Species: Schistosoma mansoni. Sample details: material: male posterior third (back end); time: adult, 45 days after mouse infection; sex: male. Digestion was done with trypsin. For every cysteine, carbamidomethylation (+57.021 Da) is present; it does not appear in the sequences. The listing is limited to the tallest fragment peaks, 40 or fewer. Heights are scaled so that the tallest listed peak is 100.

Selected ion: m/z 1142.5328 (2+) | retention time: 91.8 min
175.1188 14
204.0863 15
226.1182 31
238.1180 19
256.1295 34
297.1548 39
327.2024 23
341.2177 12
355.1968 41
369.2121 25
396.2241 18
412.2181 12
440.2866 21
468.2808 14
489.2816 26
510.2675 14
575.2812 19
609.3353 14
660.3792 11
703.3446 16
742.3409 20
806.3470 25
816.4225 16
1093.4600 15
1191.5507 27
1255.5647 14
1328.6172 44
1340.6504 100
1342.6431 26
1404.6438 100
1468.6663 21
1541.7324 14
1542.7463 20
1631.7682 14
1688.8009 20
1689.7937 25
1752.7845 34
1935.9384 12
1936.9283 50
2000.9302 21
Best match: IPSAVGYQPTLATDM[Oxidation]GSM[Oxidation]QER
Assignment confidence: tentative, 60%
Neutral mass: 2283.051 Da
Explained peaks: [(175.12, "y_1"), (341.22, "a_4"), (369.21, "b_4"), (440.29, "a_5"), (468.28, "b_5"), (806.35, "y_7-64"), (816.42, "b_8"), (1093.46, "y_10-64"), (1404.64, "y_13-64"), (1752.78, "y_16-64")]